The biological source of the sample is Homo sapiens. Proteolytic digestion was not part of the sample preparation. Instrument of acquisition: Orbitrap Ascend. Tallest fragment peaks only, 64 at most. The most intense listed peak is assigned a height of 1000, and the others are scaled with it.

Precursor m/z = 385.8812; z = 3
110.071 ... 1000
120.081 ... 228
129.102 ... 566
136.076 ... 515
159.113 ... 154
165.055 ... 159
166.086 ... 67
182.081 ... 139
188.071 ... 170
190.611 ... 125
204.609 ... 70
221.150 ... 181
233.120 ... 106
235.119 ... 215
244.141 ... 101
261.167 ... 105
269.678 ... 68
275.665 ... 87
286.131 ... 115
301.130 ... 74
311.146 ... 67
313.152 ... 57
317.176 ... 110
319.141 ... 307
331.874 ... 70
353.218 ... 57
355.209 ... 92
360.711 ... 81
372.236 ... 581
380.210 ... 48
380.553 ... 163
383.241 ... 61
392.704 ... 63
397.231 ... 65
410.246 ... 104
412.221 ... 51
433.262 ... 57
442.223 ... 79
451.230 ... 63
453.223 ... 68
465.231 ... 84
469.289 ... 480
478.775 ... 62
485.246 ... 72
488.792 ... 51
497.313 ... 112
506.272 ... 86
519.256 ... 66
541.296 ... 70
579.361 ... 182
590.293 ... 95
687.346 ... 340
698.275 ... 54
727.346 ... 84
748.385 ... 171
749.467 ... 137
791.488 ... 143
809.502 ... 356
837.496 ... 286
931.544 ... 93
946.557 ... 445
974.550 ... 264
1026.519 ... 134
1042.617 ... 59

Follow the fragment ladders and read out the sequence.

The precursor appears at m/z 385.8812 with charge 3+; its neutral mass is 1154.622 Da.

y series, reading in from the C-terminus, initial value water plus a proton (19.018):
y1 182.081: +163.063 = Y
y2 319.141: +137.060 = H
y4 519.256: +200.115 = a gap that fits L/I + S, or T + V (order open)
y5 590.293: +71.037 = A
y6 687.346: +97.053 = P
Between the last y ion and the whole peptide (MH+): 468.28 = an unread stretch

b ladder from the N-terminus, baseline proton = 1.007:
b2 244.141: +243.134 = a gap that fits D + K, or R + S (order open)
b3 372.236: +128.095 = K
b4 469.289: +97.053 = P
b(n) 837.496: +368.207 = an unread stretch
b(n) 974.550: +137.054 = H
Subtract the last b ion from the whole peptide (MH+, less water): 163.07 = Y

Result: (243.134 Da)KPPA(200.115 Da)HY, incomplete where a mass is shown.

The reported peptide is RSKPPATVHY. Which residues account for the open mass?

The gap of 243.134 is RS, calculated 243.133.
The gap of 200.115 is TV, calculated 200.116.
Whole peptide: calculated 1154.620 Da, measured 1154.622.

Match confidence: 99%
Ion assignments:
imm. H: 110.07
imm. Y: 136.08
y1: 182.08
b2: 244.14
y2-18: 301.13
y2: 319.14
b3-17: 355.21
b7-18^2: 360.71
b3: 372.24
y7^2: 392.70
b8-18^2: 410.25
b4: 469.29
b9-18^2: 478.78
PATVH internal: 506.27
y4: 519.26
y5: 590.29
y6: 687.35
a8: 809.50
b8: 837.50
a9: 946.56
b9: 974.55